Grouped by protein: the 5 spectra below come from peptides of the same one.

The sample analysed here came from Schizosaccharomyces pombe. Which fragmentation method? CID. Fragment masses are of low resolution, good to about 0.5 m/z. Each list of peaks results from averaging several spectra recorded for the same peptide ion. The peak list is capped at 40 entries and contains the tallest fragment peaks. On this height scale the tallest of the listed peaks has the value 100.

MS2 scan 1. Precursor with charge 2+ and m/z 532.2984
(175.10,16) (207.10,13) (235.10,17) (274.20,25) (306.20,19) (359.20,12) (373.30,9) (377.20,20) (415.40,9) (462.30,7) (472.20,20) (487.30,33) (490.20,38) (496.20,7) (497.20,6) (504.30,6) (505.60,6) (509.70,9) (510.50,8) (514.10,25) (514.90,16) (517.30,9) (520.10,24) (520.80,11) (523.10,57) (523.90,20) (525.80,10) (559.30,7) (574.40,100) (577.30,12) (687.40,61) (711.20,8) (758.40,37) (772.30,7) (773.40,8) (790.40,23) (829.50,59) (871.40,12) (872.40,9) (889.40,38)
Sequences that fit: {"SFAALSNVVR": "99%"}
Fragment ions: 175.10 (y1), 274.20 (y2), 373.30 (y3), 487.30 (y4), 574.40 (y5), 687.40 (y6), 758.40 (y7), 829.50 (y8), 415.40 (y8^2), 235.10 (b2), 306.20 (b3), 377.20 (b4), 490.20 (b5), 577.30 (b6), 790.40 (b8), 889.40 (b9), 359.20 (b4-H2O), 472.20 (b5-H2O), 559.30 (b6-H2O), 772.30 (b8-H2O), 773.40 (b8-NH3), 871.40 (b9-H2O), 207.10 (a2), 462.30 (a5), 523.10 (parent-H2O^2)

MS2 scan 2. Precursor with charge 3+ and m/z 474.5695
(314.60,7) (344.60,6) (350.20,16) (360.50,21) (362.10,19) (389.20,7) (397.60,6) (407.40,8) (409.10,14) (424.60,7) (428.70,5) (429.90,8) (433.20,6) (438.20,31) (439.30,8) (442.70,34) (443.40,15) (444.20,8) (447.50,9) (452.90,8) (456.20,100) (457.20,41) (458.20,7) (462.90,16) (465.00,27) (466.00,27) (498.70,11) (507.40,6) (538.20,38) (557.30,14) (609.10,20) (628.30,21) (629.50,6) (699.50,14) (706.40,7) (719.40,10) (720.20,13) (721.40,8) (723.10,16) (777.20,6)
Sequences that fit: {"KSEVLAANAEDM[+15.9949]K": "99%"}
Fragment ions: 409.10 (y3), 538.20 (y4), 609.10 (y5), 723.10 (y6), 362.10 (y6^2), 397.60 (y7^2), 433.20 (y8^2), 557.30 (b5), 628.30 (b6), 314.60 (b6^2), 699.50 (b7), 350.20 (b7^2), 407.40 (b8^2), 442.70 (b9^2), 507.40 (b10^2)

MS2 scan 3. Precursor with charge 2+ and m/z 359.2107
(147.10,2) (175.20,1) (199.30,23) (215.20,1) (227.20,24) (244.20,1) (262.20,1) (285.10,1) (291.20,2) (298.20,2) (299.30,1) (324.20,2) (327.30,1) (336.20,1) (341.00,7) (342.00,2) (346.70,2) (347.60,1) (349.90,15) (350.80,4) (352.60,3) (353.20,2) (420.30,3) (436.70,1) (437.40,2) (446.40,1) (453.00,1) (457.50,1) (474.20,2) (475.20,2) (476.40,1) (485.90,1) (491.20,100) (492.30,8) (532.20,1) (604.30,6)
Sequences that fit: {"LLAESGK": "99%"}
Fragment ions: 147.10 (y1), 420.30 (y4), 491.20 (y5), 604.30 (y6), 227.20 (b2), 474.20 (y5-NH3), 199.30 (a2), 349.90 (parent-H2O^2), 492.30 (y5 13C)

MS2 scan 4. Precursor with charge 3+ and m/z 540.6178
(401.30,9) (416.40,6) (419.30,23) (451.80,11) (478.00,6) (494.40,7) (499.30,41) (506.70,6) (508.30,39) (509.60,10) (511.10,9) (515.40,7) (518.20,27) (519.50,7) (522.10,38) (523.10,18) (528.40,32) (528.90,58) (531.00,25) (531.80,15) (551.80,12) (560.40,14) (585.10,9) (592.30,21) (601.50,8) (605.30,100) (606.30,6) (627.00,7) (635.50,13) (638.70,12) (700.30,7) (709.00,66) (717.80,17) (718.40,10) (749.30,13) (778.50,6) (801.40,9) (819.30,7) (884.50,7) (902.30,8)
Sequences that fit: {"NAFNILQTLSVEDR": "99%"}
Fragment ions: 419.30 (y3), 518.20 (y4), 605.30 (y5), 718.40 (y6), 819.30 (y7), 531.00 (y9^2), 717.80 (y12^2), 560.40 (b5), 801.40 (b7), 902.30 (b8), 451.80 (b8^2), 508.30 (b9^2), 551.80 (b10^2), 601.50 (b11^2), 700.30 (y6-H2O), 635.50 (y11-H2O^2), 884.50 (b8-H2O), 499.30 (b9-H2O^2), 592.30 (b11-H2O^2), 606.30 (y5 13C)

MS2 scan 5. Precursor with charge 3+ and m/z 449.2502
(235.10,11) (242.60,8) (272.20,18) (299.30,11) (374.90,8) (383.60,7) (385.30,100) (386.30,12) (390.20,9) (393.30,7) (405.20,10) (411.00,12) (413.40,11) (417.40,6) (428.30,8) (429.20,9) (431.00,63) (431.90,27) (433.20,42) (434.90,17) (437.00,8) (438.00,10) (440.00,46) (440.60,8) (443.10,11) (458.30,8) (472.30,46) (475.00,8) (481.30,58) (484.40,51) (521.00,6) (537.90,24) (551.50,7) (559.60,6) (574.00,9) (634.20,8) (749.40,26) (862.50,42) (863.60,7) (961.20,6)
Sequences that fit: {"LDEYIDLVIPR": "99%"}
Fragment ions: 272.20 (y2), 385.30 (y3), 484.40 (y4), 299.30 (y5^2), 413.40 (y7^2), 559.60 (y9^2), 749.40 (b6), 862.50 (b7), 481.30 (b8^2), 537.90 (b9^2), 472.30 (b8-H2O^2), 386.30 (y3 13C), 863.60 (b7 13C)

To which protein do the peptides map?
Probable gamma-glutamyl phosphate reductase (pro1, Q9UT44).

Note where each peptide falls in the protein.
NAFNILQTLSVEDR (12-25), KSEVLAANAEDMK (40-52), LLAESGK (56-62), SFAALSNVVR (157-166), LDEYIDLVIPR (194-204).

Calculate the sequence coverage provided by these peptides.
They cover 12% of the protein, 55 of its 451 residues.